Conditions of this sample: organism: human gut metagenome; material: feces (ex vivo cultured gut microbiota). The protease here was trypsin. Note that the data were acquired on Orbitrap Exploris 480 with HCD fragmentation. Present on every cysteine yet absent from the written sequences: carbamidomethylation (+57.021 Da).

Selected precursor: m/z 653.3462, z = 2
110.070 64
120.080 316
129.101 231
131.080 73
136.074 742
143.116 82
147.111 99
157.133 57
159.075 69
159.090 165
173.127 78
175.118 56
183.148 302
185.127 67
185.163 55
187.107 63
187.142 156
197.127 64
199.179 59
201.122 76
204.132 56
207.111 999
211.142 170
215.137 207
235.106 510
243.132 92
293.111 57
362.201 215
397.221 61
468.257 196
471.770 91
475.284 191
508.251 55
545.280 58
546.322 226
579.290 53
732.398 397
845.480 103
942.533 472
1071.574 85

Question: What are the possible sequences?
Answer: AYEPIWAIGTGK
Confidence: firm, 99%
Other possibilities: none

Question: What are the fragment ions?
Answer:
y1 147.111
y2 204.132
y4 362.201
y5 475.284
y6 546.322
y7 732.398
y8 845.480
y9 942.533
y9(2+) 471.770
y10 1071.574
b2 235.106
y1-18 129.101
y2-17 187.107
a2 207.111
internal GT-28 131.080
internal AI-28 157.133
internal GT 159.075
internal PI-28 183.148
internal AI 185.127
internal PI 211.142
internal YE 293.111
internal PIW 397.221
internal PIWA 468.257
imm Y 136.074
imm W 159.090

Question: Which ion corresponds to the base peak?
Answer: The peak at m/z 207.111 comes from a2, that is, the first 2 residues (AY), charge 1+, minus CO.

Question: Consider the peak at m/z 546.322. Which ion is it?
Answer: m/z 546.322 is assigned as y6, that is, the last 6 residues (AIGTGK), charge 1+.